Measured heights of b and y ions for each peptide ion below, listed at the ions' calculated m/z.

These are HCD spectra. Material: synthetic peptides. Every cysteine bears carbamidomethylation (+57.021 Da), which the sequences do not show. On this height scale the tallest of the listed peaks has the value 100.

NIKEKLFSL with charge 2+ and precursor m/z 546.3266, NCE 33
864.519|100 (y7)
219.134|56 (y2)
736.424|35 (y6)
432.763|30 (y7 2+)
228.134|21 (b2)
132.102|18 (y1)
607.381|17 (y5)
726.451|14 (b6)
489.305|13 (y8 2+)
873.519|12 (b7)
485.272|12 (b4)
366.202|8 (y3)
480.779|7 (b8 2+)
613.367|7 (b5)
437.263|6 (b7 2+)
977.603|3 (y8)
960.551|3 (b8)
356.229|2 (b3)
479.286|2 (y4)
363.729|1 (b6 2+)

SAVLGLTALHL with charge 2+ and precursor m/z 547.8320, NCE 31
724.435|100 (y7)
258.145|76 (b3)
269.161|58 (y2)
837.519|56 (y8)
159.076|36 (b2)
554.330|22 (y5)
667.414|13 (y6)
382.245|13 (y3)
936.588|10 (y9)
453.282|8 (y4)
371.229|6 (b4)
419.263|2 (y8 2+)
468.797|2 (y9 2+)
132.102|1 (y1)

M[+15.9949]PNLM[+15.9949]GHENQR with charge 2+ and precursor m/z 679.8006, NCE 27
557.757|100 (y9 2+)
740.343|53 (y6)
887.379|46 (y7)
606.283|42 (y10 2+)
1000.463|31 (y8)
1114.506|22 (y9)
245.095|22 (b2)
683.322|20 (y5)
546.263|20 (y4)
417.220|19 (y3)
175.119|17 (y1)
359.138|15 (b3)
500.735|14 (y8 2+)
472.222|12 (b4)
303.178|7 (y2)
1211.559|7 (y10)
619.258|6 (b5)
813.338|6 (b7)
1184.482|5 (b10)

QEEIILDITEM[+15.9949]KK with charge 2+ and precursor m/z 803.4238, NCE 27
993.529|100 (y8)
1106.613|65 (y9)
880.444|59 (y7)
500.235|45 (b4)
387.151|39 (b3)
765.417|32 (y6)
613.319|25 (b5)
258.108|24 (b2)
652.333|24 (y5)
1348.739|21 (y11)
1219.697|21 (y10)
674.873|14 (y11 2+)
841.430|11 (b7)
553.810|11 (y9 2+)
422.243|10 (y3)
551.286|9 (y4)
147.113|9 (y1)
610.352|4 (y10 2+)
730.371|4 (b12 2+)
726.403|4 (b6)
275.208|3 (y2)
739.395|3 (y12 2+)
954.514|3 (b8)

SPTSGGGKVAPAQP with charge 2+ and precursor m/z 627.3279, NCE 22
569.796|100 (b13 2+)
116.071|16 (y1)
1138.585|11 (b13)
412.219|11 (y4)
842.437|10 (b10)
1010.527|4 (b12)
881.484|3 (y10)
244.129|3 (y2)
373.172|2 (b4)
968.516|2 (y11)
185.092|2 (b2)
583.812|2 (y13 2+)
286.140|2 (b3)
505.767|2 (b12 2+)
430.193|2 (b5)
771.400|1 (b9)
483.256|1 (y5)
824.462|1 (y9)
1069.564|1 (y12)
535.285|1 (y12 2+)
672.331|1 (b8)
767.441|1 (y8)
487.215|1 (b6)
939.489|1 (b11)
544.236|1 (b7)
582.325|1 (y6)
315.166|1 (y3)
421.722|1 (b10 2+)
710.420|1 (y7)

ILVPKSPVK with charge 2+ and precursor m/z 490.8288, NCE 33
227.175|100 (b2)
655.414|99 (y6)
754.482|30 (y7)
328.211|28 (y6 2+)
343.234|21 (y3)
430.266|17 (y4)
377.745|17 (y7 2+)
147.113|15 (y1)
558.361|5 (y5)
867.566|5 (y8)
326.244|5 (b3)
434.287|3 (y8 2+)
638.424|3 (b6)
246.181|1 (y2)
368.242|1 (b7 2+)
834.545|1 (b8)
279.684|1 (y5 2+)

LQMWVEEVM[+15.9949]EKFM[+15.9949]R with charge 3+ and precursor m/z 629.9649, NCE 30
242.150|100 (b2)
823.872|69 (y12 2+)
758.352|38 (y11 2+)
665.312|37 (y10 2+)
726.360|35 (y5)
615.778|31 (y9 2+)
175.119|13 (y1)
597.318|11 (y4)
373.190|11 (b3)
469.223|10 (y3)
551.257|9 (y8 2+)
1230.549|9 (y9)
887.902|9 (y13 2+)
486.736|8 (y7 2+)
873.396|8 (y6)
1101.507|7 (y8)
1329.618|3 (y10)
972.464|3 (y7)
437.202|3 (y6 2+)
322.154|2 (y2)

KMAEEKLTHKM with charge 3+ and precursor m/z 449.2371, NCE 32
278.153|100 (y2)
150.058|79 (y1)
516.260|75 (y4)
534.779|71 (b9 2+)
415.212|65 (y3)
543.784|59 (y9 2+)
609.305|56 (y10 2+)
629.344|50 (y5)
886.482|42 (y7)
1015.524|33 (y8)
1086.561|30 (y9)
757.439|23 (y6)

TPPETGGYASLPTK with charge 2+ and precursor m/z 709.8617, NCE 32
659.338|100 (y13 2+)
1220.616|78 (y12)
345.213|59 (y3)
199.108|49 (b2)
610.812|26 (y12 2+)
994.520|22 (y10)
893.473|14 (y9)
1123.563|12 (y11)
147.113|9 (y1)
545.329|9 (y5)
425.203|8 (b4)
616.366|8 (y6)
248.160|7 (y2)
458.297|7 (y4)
296.160|5 (b3)
836.451|4 (y8)
779.430|3 (y7)
1074.510|2 (b11)
526.251|2 (b5)
961.426|2 (b10)
803.357|2 (b8)
1171.563|1 (b12)
874.394|1 (b9)
1317.668|1 (y13)
640.294|1 (b7)
583.272|1 (b6)